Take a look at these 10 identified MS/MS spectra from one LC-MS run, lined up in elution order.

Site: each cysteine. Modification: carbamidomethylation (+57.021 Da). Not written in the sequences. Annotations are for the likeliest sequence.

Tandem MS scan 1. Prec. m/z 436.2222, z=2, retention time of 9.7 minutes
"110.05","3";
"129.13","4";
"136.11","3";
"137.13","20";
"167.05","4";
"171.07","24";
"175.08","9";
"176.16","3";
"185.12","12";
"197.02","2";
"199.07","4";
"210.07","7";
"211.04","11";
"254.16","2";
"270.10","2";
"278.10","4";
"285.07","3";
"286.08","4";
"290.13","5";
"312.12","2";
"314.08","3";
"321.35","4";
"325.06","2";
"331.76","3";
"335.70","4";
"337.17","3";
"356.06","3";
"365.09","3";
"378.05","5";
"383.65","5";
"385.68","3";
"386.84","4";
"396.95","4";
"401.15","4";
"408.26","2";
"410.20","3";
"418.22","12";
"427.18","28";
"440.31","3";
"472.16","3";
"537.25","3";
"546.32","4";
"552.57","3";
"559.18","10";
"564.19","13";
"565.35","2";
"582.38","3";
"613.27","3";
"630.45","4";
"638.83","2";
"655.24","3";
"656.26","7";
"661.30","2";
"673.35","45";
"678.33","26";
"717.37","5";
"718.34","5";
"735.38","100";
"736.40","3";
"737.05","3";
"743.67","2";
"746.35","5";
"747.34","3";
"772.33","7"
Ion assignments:
- 185.12: y1
- 314.08: y2
- 401.15: y3
- 564.19: y4
- 678.33: y5
- 735.38: y6
- 546.32: y4-H2O
- 661.30: y5-NH3
- 717.37: y6-H2O
- 718.34: y6-NH3
- 290.13: b3-H2O
- 427.18: prec-H2O++
- 136.11: imm Y
- 565.35: y4 M+1
- 736.40: y6 M+1
Sequence: K[+8.0142]GNYSER[+10.0083]
How sure: 0.99

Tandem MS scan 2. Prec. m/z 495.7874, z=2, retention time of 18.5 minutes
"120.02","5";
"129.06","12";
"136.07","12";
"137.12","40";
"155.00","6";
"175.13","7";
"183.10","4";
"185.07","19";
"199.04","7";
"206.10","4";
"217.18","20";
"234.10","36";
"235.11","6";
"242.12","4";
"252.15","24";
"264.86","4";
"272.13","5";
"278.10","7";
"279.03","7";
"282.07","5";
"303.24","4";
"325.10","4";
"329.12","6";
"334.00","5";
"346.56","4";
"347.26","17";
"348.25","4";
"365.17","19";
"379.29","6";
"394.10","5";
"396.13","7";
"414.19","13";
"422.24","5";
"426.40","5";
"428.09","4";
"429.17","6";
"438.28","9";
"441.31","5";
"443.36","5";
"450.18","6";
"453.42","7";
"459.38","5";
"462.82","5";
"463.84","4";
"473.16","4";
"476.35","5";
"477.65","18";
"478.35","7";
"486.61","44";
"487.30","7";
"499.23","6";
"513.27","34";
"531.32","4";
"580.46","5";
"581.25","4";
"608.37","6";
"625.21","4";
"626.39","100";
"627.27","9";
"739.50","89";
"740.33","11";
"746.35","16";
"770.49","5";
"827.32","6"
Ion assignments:
- 185.07: y1
- 414.19: y3
- 513.27: y4
- 626.39: y5
- 739.50: y6
- 438.28: y7++
- 252.15: b2
- 365.17: b3
- 478.35: b4
- 608.37: y5-H2O
- 234.10: b2-H2O
- 347.26: b3-H2O
- 486.61: prec-H2O++
- 627.27: y5 M+1
- 740.33: y6 M+1
Sequence: DK[+8.0142]IIVNDR[+10.0083]
How sure: 0.99

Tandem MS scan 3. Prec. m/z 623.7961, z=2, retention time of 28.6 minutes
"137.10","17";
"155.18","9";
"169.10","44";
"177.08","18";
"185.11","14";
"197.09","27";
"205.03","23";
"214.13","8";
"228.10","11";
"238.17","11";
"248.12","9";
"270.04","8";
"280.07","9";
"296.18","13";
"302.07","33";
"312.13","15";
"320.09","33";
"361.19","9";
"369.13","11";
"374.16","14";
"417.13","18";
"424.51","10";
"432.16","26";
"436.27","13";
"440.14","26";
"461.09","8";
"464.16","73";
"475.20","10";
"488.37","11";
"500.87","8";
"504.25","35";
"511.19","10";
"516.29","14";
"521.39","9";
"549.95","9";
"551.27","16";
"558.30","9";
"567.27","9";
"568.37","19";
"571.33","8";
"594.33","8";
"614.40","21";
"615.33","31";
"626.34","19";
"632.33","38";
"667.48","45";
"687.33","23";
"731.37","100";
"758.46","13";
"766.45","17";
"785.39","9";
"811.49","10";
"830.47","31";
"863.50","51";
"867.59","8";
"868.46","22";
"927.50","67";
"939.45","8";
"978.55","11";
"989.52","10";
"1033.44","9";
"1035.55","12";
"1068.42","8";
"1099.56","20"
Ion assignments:
- 155.18: y1
- 504.25: y4
- 632.33: y5
- 731.37: y6
- 830.47: y7
- 927.50: y8
- 464.16: y8++
- 1099.56: y10
- 205.03: b2
- 320.09: b3
- 516.29: b5
- 137.10: y1-H2O
- 177.08: a2
- 302.07: y2 or b3-H2O
- 417.13: y3 or b4
Sequence: FGDPVVQSDM[+15.9949]K[+8.0142]
How sure: 0.99

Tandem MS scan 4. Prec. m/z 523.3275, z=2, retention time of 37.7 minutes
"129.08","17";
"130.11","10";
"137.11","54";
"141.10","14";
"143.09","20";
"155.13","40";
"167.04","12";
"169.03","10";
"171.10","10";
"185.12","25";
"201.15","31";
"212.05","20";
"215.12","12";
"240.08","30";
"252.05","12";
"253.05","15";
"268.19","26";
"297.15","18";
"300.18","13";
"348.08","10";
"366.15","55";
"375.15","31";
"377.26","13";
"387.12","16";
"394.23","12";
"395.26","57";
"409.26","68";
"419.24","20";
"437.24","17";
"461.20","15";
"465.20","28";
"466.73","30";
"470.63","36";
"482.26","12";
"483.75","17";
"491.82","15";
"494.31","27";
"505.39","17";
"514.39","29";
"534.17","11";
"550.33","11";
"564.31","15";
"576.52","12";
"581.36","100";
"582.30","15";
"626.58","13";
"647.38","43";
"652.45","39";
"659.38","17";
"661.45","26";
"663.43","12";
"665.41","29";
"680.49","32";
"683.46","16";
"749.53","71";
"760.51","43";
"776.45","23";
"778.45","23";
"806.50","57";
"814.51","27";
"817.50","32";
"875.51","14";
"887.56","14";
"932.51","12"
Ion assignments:
- 155.13: y1
- 268.19: y2
- 482.26: y4
- 581.36: y5
- 680.49: y6
- 817.50: y7
- 409.26: y7++
- 932.51: y8
- 466.73: y8++
- 366.15: b3
- 465.20: b4
- 564.31: b5
- 665.41: b6
- 778.45: b7
- 137.11: y1-H2O
- 663.43: y6-NH3
- 348.08: b3-H2O
- 647.38: b6-H2O
- 201.15: a2
- 437.24: a4 or b8-H2O++
- 514.39: prec-H2O++
- 582.30: y5 M+1
Sequence: LDHVVTIIK[+8.0142]
How sure: 0.99

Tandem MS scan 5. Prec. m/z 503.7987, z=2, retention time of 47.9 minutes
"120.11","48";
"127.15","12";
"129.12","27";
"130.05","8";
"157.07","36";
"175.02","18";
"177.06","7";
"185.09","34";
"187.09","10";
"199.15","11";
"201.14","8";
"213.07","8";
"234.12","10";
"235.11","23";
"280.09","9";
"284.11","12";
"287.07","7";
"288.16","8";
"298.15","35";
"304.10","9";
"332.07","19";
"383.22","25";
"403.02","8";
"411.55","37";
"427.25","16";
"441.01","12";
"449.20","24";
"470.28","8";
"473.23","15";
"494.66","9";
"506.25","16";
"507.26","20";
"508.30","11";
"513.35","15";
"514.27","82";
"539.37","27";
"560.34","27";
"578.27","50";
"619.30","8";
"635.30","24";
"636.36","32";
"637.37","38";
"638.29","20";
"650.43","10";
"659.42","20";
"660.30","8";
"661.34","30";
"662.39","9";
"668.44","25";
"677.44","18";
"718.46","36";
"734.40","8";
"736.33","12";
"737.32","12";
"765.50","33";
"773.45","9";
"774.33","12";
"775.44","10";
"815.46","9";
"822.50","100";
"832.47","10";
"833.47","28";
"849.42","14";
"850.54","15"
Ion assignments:
- 298.15: y2
- 539.37: y4
- 668.44: y5
- 765.50: y6
- 383.22: y6++
- 822.50: y7
- 650.43: y5-H2O
- 578.27: b6-H2O
- 157.07: a2
- 185.09: y1 or b2
Sequence: ALGPEQLLR[+10.0083]
How sure: 0.99

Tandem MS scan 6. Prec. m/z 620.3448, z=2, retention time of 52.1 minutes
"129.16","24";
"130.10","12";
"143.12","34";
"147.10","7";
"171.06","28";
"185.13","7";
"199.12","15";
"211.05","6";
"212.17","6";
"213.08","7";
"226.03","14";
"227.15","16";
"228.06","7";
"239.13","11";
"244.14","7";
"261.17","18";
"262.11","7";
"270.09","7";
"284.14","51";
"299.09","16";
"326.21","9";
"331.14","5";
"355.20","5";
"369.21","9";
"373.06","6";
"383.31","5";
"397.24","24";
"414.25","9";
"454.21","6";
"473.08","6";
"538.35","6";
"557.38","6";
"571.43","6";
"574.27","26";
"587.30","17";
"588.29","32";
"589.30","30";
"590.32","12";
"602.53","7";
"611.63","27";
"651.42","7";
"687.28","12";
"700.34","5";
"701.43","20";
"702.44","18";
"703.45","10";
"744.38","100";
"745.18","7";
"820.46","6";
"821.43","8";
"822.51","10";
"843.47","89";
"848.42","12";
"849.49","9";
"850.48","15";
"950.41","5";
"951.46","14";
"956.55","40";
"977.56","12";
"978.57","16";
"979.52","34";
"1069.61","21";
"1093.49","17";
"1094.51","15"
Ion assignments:
- 212.17: y2
- 299.09: y3
- 414.25: y4
- 574.27: y5
- 687.28: y6
- 744.38: y7
- 843.47: y8
- 956.55: y9
- 1069.61: y10
- 171.06: b2
- 284.14: b3
- 557.38: y5-NH3
- 143.12: a2
- 397.24: b4 or y4-NH3
- 611.63: prec-H2O++
Sequence: AVLLVGLCDSGK[+8.0142]
How sure: 0.99

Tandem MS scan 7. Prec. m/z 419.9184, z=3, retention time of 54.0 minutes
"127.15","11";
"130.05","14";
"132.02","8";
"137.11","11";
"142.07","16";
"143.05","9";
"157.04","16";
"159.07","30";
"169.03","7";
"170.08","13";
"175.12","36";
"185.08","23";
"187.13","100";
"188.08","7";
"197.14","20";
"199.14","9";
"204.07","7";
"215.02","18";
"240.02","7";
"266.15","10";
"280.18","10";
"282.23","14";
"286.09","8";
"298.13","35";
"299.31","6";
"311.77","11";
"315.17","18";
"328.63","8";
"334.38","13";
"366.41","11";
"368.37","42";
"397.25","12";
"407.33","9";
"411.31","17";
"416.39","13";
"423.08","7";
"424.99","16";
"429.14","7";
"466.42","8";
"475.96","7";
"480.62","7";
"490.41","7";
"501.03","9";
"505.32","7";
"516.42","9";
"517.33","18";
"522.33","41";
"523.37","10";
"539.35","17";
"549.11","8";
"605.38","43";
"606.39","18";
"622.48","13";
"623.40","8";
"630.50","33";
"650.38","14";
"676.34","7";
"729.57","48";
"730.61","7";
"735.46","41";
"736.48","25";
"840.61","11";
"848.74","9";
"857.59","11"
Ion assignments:
- 185.08: y1
- 282.23: y2
- 517.33: y4
- 630.50: y5
- 729.57: y6
- 857.59: y7
- 522.33: y8++
- 215.02: b2
- 197.14: b2-H2O
- 187.13: a2
- 840.61: b7 or y7-NH3
- 159.07: imm W
- 730.61: y6 M+1
Sequence: DVWQVIVK[+8.0142]PR[+10.0083]
How sure: 0.99

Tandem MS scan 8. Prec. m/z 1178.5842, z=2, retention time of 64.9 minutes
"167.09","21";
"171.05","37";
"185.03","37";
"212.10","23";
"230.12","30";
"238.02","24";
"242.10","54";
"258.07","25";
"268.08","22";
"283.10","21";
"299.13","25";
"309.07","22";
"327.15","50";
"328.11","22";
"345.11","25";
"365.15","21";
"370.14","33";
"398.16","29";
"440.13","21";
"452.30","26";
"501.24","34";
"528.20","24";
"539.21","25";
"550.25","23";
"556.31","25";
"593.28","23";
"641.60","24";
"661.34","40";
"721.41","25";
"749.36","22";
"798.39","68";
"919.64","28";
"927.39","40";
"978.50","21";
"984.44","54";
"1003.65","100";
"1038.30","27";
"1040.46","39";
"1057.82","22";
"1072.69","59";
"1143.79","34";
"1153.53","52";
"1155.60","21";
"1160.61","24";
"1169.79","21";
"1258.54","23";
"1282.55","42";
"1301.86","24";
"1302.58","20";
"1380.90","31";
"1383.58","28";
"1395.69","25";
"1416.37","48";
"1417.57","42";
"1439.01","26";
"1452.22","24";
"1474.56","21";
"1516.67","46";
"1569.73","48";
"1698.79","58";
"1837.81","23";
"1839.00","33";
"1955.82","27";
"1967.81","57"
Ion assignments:
- 268.08: y2
- 365.15: y3
- 452.30: y4
- 1155.60: y9
- 1383.58: y11
- 1569.73: y13
- 1967.81: y17
- 984.44: y17++
- 171.05: b2
- 242.10: b3
- 978.50: y8-NH3
- 1169.79: prec-H2O++
Sequence: GIAFPTSISVNNCVCHFSPLK[+8.0142]
How sure: 0.90

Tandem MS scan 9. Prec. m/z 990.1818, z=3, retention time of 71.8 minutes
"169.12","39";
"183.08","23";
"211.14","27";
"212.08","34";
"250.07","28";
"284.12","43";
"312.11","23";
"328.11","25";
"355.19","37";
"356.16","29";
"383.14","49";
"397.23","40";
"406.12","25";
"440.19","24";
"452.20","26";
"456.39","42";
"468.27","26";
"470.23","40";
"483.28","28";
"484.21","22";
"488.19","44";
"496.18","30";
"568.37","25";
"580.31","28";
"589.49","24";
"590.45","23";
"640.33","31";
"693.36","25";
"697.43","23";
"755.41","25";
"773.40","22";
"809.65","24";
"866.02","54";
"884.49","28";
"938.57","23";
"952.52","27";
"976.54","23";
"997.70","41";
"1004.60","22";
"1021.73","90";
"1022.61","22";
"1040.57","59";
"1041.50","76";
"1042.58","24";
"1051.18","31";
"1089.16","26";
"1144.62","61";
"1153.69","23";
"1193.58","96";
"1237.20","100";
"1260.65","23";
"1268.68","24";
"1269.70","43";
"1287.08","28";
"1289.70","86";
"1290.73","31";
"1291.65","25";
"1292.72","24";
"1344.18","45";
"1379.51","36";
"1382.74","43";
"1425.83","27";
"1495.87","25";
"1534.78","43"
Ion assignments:
- 212.08: y2
- 488.19: y4
- 589.49: y5
- 1289.70: y11
- 1425.83: y12
- 1193.58: y20++
- 1237.20: y21++
- 1287.08: y22++
- 1344.18: y23++
- 952.52: y25+++
- 211.14: b2
- 397.23: b4
- 496.18: b5
- 183.08: a2
- 468.27: a5
- 1379.51: b24++ or y24++
- 1290.73: y11 M+1
Sequence: LPADVSPINYSLCLK[+8.0142]PDLLDFTFEGK[+8.0142]
How sure: 0.90

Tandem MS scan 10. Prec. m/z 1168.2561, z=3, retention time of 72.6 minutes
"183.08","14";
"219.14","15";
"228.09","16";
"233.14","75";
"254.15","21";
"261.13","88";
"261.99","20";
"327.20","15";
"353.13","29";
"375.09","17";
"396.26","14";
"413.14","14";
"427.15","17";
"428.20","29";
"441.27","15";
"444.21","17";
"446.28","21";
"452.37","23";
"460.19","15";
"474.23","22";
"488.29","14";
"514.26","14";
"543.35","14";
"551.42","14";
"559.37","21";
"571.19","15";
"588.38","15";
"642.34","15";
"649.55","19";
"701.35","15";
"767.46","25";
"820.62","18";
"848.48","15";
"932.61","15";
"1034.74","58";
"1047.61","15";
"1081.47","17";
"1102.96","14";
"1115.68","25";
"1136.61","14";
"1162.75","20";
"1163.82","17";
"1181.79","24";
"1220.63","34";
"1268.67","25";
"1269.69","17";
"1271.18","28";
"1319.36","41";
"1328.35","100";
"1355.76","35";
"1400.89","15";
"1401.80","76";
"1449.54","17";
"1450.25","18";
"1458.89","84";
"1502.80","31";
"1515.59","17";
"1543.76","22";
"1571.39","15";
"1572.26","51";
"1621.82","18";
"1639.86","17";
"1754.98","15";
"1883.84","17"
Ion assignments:
- 254.15: y2
- 353.13: y3
- 452.37: y4
- 551.42: y5
- 767.46: y7
- 1181.79: y11
- 1268.67: y12
- 1355.76: y13
- 1502.80: y14
- 1639.86: y15
- 820.62: y15++
- 1754.98: y16
- 1883.84: y17
- 1220.63: y22++
- 1271.18: y23++
- 1328.35: y24++
- 1401.80: y25++
- 1458.89: y26++
- 1515.59: y27++
- 1543.76: y28++
- 1572.26: y29++
- 1081.47: y30+++
- 261.13: b2
- 474.23: b5
- 701.35: b7
- 848.48: b8
- 932.61: b17++
- 1319.36: y24-H2O++
- 233.14: a2
- 446.28: a5
- 559.37: a6
- 1034.74: y19++ or y10
- 1621.82: y30++ or y15-H2O
- 1269.69: y12 M+1
Sequence: LFVGGLNFNTDEQALEDHFSSFGPISEVVVVK[+8.0142]
How sure: 0.99

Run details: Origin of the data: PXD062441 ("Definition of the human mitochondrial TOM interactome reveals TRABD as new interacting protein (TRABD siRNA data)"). The analysed material came from Homo sapiens. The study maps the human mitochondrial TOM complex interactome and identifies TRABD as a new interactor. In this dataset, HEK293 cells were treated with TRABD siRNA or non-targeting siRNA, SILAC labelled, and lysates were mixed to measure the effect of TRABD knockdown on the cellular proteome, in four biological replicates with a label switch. The peptides come from proteins digested with trypsin. Setup: Orbitrap Ascend, HCD. Low-resolution MS/MS; allow 0.5 m/z on fragment masses.